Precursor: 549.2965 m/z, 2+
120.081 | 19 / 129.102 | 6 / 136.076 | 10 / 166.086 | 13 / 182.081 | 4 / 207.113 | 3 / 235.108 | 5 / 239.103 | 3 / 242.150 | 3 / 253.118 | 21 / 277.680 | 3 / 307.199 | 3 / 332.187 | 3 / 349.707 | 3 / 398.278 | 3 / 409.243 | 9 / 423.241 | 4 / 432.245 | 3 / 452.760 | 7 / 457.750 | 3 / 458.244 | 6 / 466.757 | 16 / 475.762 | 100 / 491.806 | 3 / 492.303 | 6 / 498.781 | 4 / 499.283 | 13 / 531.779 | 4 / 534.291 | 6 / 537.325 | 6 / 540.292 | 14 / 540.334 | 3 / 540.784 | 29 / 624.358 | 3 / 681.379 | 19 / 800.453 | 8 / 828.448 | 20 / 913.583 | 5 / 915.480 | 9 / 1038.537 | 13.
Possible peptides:
* RRIQSGFSF: 0.99
Mods: none
Elemental formula: C49H76N16O13
Intensity explained: 47%
Source protein: Regulator of microtubule dynamics protein 3 (RMDN3, Q96TC7)
Position in protein: 340-348
Species: Homo sapiens
Measured neutral mass: 1096.578 Da
Order not shown by the fragments: R1-Q4, S5-G6
Identified fragments:
120.081 | 19 immonium F / 129.102 | 6 unknown / 136.076 | 10 unknown / 166.086 | 13 y1 / 182.081 | 4 unknown / 207.113 | 3 unknown / 235.108 | 5 y2-H2O / 239.103 | 3 unknown / 242.150 | 3 internal IQ / 253.118 | 21 y2 / 277.680 | 3 b4++ / 307.199 | 3 unknown / 332.187 | 3 unknown / 349.707 | 3 b6++ / 398.278 | 3 unknown / 409.243 | 9 unknown / 423.241 | 4 b7++ / 432.245 | 3 unknown / 452.760 | 7 unknown / 457.750 | 3 b8-H2O++ / 458.244 | 6 b8-NH3++ / 466.757 | 16 b8++ / 475.762 | 100 unknown / 491.806 | 3 unknown / 492.303 | 6 unknown / 498.781 | 4 unknown / 499.283 | 13 unknown / 531.779 | 4 unknown / 534.291 | 6 unknown / 537.325 | 6 b4-NH3 / 540.292 | 14 p-H2O++ / 540.334 | 3 unknown / 540.784 | 29 p-NH3++ / 624.358 | 3 b5-NH3 / 681.379 | 19 b6-NH3 / 800.453 | 8 unknown / 828.448 | 20 b7-NH3 / 913.583 | 5 unknown / 915.480 | 9 b8-NH3 / 1038.537 | 13 unknown.

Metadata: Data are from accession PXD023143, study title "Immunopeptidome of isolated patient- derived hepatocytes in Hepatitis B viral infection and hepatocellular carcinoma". The sample comes from Homo sapiens. Conditions of this sample: extract: HLA-I bound peptides (immunoprecipitation). The experiment did not involve protease digestion of the sample. Instrument: Orbitrap Fusion Lumos; fragmentation: HCD.